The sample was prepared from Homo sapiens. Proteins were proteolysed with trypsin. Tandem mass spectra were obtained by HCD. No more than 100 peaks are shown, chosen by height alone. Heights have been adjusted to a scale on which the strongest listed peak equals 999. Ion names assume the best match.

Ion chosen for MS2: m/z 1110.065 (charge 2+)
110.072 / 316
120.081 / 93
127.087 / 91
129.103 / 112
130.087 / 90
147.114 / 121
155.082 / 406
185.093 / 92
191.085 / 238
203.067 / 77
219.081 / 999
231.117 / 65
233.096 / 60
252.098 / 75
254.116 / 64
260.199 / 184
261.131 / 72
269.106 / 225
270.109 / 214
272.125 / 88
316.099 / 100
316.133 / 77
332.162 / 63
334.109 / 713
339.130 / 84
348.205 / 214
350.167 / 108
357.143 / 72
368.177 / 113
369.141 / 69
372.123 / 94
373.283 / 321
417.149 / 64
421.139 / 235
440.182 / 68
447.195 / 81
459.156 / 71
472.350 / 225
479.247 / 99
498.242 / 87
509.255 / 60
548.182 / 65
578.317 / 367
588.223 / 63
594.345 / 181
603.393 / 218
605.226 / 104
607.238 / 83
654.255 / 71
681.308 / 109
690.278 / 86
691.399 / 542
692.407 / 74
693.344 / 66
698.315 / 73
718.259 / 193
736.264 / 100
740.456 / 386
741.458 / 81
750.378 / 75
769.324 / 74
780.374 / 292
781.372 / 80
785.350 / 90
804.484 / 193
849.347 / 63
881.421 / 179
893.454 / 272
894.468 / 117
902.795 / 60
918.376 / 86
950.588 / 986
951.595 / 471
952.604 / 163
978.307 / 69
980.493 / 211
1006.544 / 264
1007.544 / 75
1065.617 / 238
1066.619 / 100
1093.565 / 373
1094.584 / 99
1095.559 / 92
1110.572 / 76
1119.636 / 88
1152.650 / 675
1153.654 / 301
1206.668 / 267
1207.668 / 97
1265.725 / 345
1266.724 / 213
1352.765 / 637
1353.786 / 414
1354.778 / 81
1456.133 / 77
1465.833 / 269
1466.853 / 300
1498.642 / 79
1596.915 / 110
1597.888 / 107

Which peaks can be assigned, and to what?
110.072 is imm H, 129.103 is y1-H2O, 130.087 is y1-NH3, 147.114 is y1, 155.082 is b2-CH4SO, 191.085 is a2, 203.067 is int. DS, 219.081 is b2, 231.117 is int. MV, 233.096 is int. TM, 260.199 is y2, 269.106 is int. HM, 270.109 is b3-CH4SO, 316.099 is b3-H2O, 334.109 is b3, 348.205 is int. PIH, 357.143 is b4-CH4SO, 368.177 is int. HMV, 373.283 is y3, 421.139 is b4, 472.350 is y4, 479.247 is int. PIHM, 578.317 is int. PIHMV, 603.393 is y5, 605.226 is b6-H2O, 690.278 is b7-CH4SO, 691.399 is int. PIHMVL, 692.407 is int. PIHMVL isotope, 736.264 is b7-H2O, 740.456 is y6, 741.458 is y6 isotope, 849.347 is b8-H2O, 950.588 is y8, 951.595 is y8 isotope, 952.604 is y8 2nd isotope, 1065.617 is y9, 1066.619 is y9 isotope, 1152.650 is y10, 1153.654 is y10 isotope, 1265.725 is y11, 1266.724 is y11 isotope, 1352.765 is y12, 1465.833 is y13

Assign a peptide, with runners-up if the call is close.
M(ox)ADSTTMLSISDPIHMVLIK
Match probability: 99%